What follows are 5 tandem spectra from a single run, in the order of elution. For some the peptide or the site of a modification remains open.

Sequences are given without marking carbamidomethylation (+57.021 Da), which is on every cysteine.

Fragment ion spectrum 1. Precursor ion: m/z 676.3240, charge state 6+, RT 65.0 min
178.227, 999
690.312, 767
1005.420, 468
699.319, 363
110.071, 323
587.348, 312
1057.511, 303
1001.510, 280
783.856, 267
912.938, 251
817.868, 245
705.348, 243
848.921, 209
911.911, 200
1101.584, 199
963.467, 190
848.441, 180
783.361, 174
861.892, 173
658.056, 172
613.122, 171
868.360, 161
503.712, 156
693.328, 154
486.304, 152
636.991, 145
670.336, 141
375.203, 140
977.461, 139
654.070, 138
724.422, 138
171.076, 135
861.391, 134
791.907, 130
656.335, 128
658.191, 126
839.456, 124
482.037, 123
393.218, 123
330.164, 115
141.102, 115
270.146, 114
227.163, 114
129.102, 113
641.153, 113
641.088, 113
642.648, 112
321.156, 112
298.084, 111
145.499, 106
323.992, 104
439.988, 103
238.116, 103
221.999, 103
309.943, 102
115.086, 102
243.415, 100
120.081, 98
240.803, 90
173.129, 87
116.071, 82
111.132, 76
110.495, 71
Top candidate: DFHGHHHHPPPTPASSTVSTTEDTEHLVYNHTTRPL (fairly high)
Chemical formula: C177H258N54O57 | Calculated monoisotopic mass: 4051.8950 Da | Cleavages seen: 12 of 35 | Measured neutral mass: 4051.900 Da | Order taken from the database: D1-H7, P9-T12, P13-A14, S15-V18, S19-T20, D23-V28, Y29-N30, T33-L36
Fragment assignments:
178.227, 999 ?
690.312, 767 b12-H2O²⁺
1005.420, 468 b8
699.319, 363 b12²⁺
110.071, 323 immonium H
587.348, 312 y5
1057.511, 303 y18²⁺
1001.510, 280 y8
783.856, 267 b14²⁺ 13C
912.938, 251 y15²⁺
817.868, 245 b15-H2O²⁺
705.348, 243 y18³⁺
848.921, 209 ?
911.911, 200 b17-H2O²⁺
1101.584, 199 ?
963.467, 190 y16²⁺
848.441, 180 y14²⁺
783.361, 174 b14²⁺
861.892, 173 b16-H2O²⁺ 13C
658.056, 172 ?
613.122, 171 ?
868.360, 161 b7
503.712, 156 ?
693.328, 154 ?
486.304, 152 y4
636.991, 145 ?
670.336, 141 ?
375.203, 140 ?
977.461, 139 ?
654.070, 138 ?
724.422, 138 y6
171.076, 135 ?
861.391, 134 b16-H2O²⁺
791.907, 130 ?
656.335, 128 ?
658.191, 126 ?
839.456, 124 ?
482.037, 123 ?
393.218, 123 ?
330.164, 115 ?
141.102, 115 ?
270.146, 114 int. TPA
227.163, 114 ?
129.102, 113 ?
641.153, 113 ?
641.088, 113 ?
642.648, 112 y16³⁺
321.156, 112 ?
298.084, 111 ?
145.499, 106 ?
323.992, 104 ?
439.988, 103 ?
238.116, 103 ?
221.999, 103 ?
309.943, 102 ?
115.086, 102 ?
243.415, 100 ?
120.081, 98 immonium F
240.803, 90 ?
173.129, 87 ?
116.071, 82 ?
111.132, 76 ?
110.495, 71 ?

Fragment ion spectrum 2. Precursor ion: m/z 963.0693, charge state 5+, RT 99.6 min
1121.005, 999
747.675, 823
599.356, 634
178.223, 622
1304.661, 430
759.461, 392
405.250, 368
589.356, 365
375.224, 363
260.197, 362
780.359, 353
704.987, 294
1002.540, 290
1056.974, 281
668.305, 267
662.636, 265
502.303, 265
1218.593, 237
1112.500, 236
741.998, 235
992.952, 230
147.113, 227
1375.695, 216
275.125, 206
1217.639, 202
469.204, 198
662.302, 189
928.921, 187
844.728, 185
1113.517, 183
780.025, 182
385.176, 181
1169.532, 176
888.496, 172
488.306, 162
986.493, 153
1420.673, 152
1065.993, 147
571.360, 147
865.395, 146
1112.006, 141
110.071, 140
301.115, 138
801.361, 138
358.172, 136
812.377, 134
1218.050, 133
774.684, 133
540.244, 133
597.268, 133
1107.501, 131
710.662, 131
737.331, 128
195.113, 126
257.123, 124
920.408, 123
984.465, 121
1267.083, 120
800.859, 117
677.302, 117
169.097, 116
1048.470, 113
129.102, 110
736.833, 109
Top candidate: EGNSSQNWQRFYQLTKLLDSM[Oxidation]HEVVENLLNYCFQTFLDK (low); AVEVYSSAFQILESYDLERDLEDFRAQM[Oxidation]NGVYGHYDARPLK (very low)
Measured neutral mass: 4810.310 Da
Fragment assignments (top candidate):
1121.005, 999 ?
747.675, 823 ?
599.356, 634 ?
178.223, 622 ?
1304.661, 430 ?
759.461, 392 ?
405.250, 368 ?
589.356, 365 ?
375.224, 363 y3
260.197, 362 ?
780.359, 353 ?
704.987, 294 ?
1002.540, 290 ?
1056.974, 281 ?
668.305, 267 y10²⁺
662.636, 265 ?
502.303, 265 ?
1218.593, 237 ?
1112.500, 236 ?
741.998, 235 ?
992.952, 230 ?
147.113, 227 y1
1375.695, 216 ?
275.125, 206 ?
1217.639, 202 ?
469.204, 198 ?
662.302, 189 ?
928.921, 187 ?
844.728, 185 ?
1113.517, 183 ?
780.025, 182 ?
385.176, 181 ?
1169.532, 176 ?
888.496, 172 ?
488.306, 162 ?
986.493, 153 ?
1420.673, 152 ?
1065.993, 147 ?
571.360, 147 ?
865.395, 146 ?
1112.006, 141 ?
110.071, 140 immonium H
301.115, 138 b3
801.361, 138 ?
358.172, 136 ?
812.377, 134 ?
1218.050, 133 ?
774.684, 133 ?
540.244, 133 ?
597.268, 133 ?
1107.501, 131 ?
710.662, 131 ?
737.331, 128 ?
195.113, 126 ?
257.123, 124 ?
920.408, 123 ?
984.465, 121 b16²⁺
1267.083, 120 ?
800.859, 117 ?
677.302, 117 ?
169.097, 116 ?
1048.470, 113 ?
129.102, 110 y1-H2O
736.833, 109 ?

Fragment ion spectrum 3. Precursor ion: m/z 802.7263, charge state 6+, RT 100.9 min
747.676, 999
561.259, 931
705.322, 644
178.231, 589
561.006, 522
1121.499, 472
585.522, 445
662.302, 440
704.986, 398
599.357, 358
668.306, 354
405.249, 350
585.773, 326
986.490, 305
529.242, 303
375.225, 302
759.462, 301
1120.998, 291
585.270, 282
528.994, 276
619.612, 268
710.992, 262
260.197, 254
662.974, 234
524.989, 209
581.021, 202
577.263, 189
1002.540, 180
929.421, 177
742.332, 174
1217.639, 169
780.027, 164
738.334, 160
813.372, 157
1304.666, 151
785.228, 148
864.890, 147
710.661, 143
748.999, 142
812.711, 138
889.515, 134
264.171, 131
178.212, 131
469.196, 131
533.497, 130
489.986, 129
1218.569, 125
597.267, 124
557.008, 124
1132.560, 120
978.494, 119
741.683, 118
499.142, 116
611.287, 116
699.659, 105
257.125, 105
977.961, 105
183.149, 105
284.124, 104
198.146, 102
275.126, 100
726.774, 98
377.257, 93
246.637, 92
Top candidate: EGNSSQNWQRFYQLTKLLDSM[Oxidation]HEVVENLLNYCFQTFLDK (low); SLCPWVSYLPQPYAELEEVSSHVGKVFM[Oxidation]ARNYEFLAYEASK (very low)
Measured neutral mass: 4810.314 Da
Fragment assignments (top candidate):
747.676, 999 ?
561.259, 931 ?
705.322, 644 ?
178.231, 589 ?
561.006, 522 ?
1121.499, 472 ?
585.522, 445 ?
662.302, 440 ?
704.986, 398 ?
599.357, 358 ?
668.306, 354 y10²⁺
405.249, 350 ?
585.773, 326 ?
986.490, 305 ?
529.242, 303 ?
375.225, 302 y3
759.462, 301 ?
1120.998, 291 ?
585.270, 282 ?
528.994, 276 ?
619.612, 268 ?
710.992, 262 ?
260.197, 254 ?
662.974, 234 ?
524.989, 209 ?
581.021, 202 ?
577.263, 189 ?
1002.540, 180 ?
929.421, 177 ?
742.332, 174 ?
1217.639, 169 ?
780.027, 164 ?
738.334, 160 ?
813.372, 157 b13²⁺
1304.666, 151 ?
785.228, 148 ?
864.890, 147 ?
710.661, 143 ?
748.999, 142 ?
812.711, 138 ?
889.515, 134 ?
264.171, 131 ?
178.212, 131 ?
469.196, 131 ?
533.497, 130 ?
489.986, 129 ?
1218.569, 125 ?
597.267, 124 ?
557.008, 124 ?
1132.560, 120 ?
978.494, 119 ?
741.683, 118 ?
499.142, 116 ?
611.287, 116 y9²⁺
699.659, 105 ?
257.125, 105 ?
977.961, 105 ?
183.149, 105 ?
284.124, 104 ?
198.146, 102 ?
275.126, 100 ?
726.774, 98 ?
377.257, 93 ?
246.637, 92 ?

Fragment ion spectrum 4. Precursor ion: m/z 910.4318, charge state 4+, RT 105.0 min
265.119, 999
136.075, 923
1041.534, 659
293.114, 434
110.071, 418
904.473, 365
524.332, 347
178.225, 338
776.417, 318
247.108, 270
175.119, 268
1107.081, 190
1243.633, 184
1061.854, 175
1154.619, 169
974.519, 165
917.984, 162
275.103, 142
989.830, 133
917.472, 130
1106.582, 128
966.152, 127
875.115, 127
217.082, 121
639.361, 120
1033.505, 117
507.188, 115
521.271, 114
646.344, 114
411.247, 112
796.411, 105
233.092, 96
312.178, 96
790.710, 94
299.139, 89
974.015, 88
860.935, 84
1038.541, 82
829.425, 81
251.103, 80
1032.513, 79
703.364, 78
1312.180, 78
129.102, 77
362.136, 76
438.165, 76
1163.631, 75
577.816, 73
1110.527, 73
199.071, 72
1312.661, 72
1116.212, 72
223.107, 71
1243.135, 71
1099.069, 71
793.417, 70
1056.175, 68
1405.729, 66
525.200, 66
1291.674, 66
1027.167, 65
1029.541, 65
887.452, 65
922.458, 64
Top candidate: EYYSEADASHCIHQILESVNHIHQHDIVHR selected as M+1 (fairly high)
Chemical formula: C157H233N49O50S | Calculated monoisotopic mass: 3636.6917 Da | Cleavages seen: 19 of 29 | Measured neutral mass: 3637.698 Da (M+1 peak) | Order taken from the database: E1-Y2, Y3-S4, E5-H10, C11-I12, H13-Q14, S18-V19
Fragment assignments:
265.119, 999 a2
136.075, 923 immonium Y
1041.534, 659 y8
293.114, 434 b2
110.071, 418 immonium H
904.473, 365 y7
524.332, 347 y4
178.225, 338 ?
776.417, 318 y6
247.108, 270 ?
175.119, 268 y1
1107.081, 190 y18²⁺ 13C
1243.633, 184 y20²⁺ 13C
1061.854, 175 ?
1154.619, 169 y9
974.519, 165 y16²⁺ 13C
917.984, 162 ?
275.103, 142 b2-H2O
989.830, 133 ?
917.472, 130 y15²⁺
1106.582, 128 y18²⁺
966.152, 127 ?
875.115, 127 ?
217.082, 121 int. SE
639.361, 120 y5
1033.505, 117 ?
507.188, 115 ?
521.271, 114 y8²⁺
646.344, 114 y10²⁺
411.247, 112 y3
796.411, 105 y13²⁺
233.092, 96 int. YS-H2O
312.178, 96 y2
790.710, 94 ?
299.139, 89 ?
974.015, 88 y16²⁺
860.935, 84 y14²⁺
1038.541, 82 ?
829.425, 81 ?
251.103, 80 int. YS
1032.513, 79 y26³⁺
703.364, 78 y11²⁺
1312.180, 78 ?
129.102, 77 ?
362.136, 76 ?
438.165, 76 b3-H2O
1163.631, 75 ?
577.816, 73 y9²⁺
1110.527, 73 ?
199.071, 72 int. SE-H2O
1312.661, 72 ?
1116.212, 72 ?
223.107, 71 int. YS-CO
1243.135, 71 y20²⁺
1099.069, 71 ?
793.417, 70 ?
1056.175, 68 ?
1405.729, 66 y11
525.200, 66 b4-H2O
1291.674, 66 y10
1027.167, 65 ?
1029.541, 65 y17-NH3²⁺
887.452, 65 y7-NH3
922.458, 64 ?

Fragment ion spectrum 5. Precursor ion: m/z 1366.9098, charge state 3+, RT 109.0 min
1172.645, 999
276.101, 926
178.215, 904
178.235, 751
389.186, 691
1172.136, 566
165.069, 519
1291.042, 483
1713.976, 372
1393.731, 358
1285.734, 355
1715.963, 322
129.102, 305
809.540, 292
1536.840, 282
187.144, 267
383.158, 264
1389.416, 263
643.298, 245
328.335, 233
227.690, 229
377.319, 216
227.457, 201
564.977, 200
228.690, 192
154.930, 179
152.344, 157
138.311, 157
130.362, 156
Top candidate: CAPFFYGGCGGNRNNFDTEEYCMAVCGSAMSQSLLK (low)
Measured neutral mass: 4097.708 Da
Fragment assignments:
1172.645, 999 ?
276.101, 926 ?
178.215, 904 ?
178.235, 751 ?
389.186, 691 ?
1172.136, 566 ?
165.069, 519 ?
1291.042, 483 ?
1713.976, 372 ?
1393.731, 358 ?
1285.734, 355 ?
1715.963, 322 ?
129.102, 305 y1-H2O
809.540, 292 ?
1536.840, 282 ?
187.144, 267 y3²⁺
383.158, 264 ?
1389.416, 263 ?
643.298, 245 ?
328.335, 233 ?
227.690, 229 ?
377.319, 216 ?
227.457, 201 ?
564.977, 200 ?
228.690, 192 ?
154.930, 179 ?
152.344, 157 ?
138.311, 157 ?
130.362, 156 ?

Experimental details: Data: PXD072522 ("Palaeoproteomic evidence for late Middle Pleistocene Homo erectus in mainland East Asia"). Palaeoproteomic study of Late Middle Pleistocene teeth from two cave sites in southern China, covering fauna and hominin specimens, to test endogeneity of dental proteomes, estimate sex of hominin individuals from amelogenin peptides and assess phylogenetic placement. Enamel and dentine proteins were acid-extracted and analysed by LC-MS/MS, with extraction blanks included. Sample details: method: data-dependent acquisition. Peptides were generated by digestion with trypsin. MS/MS fragmentation: HCD.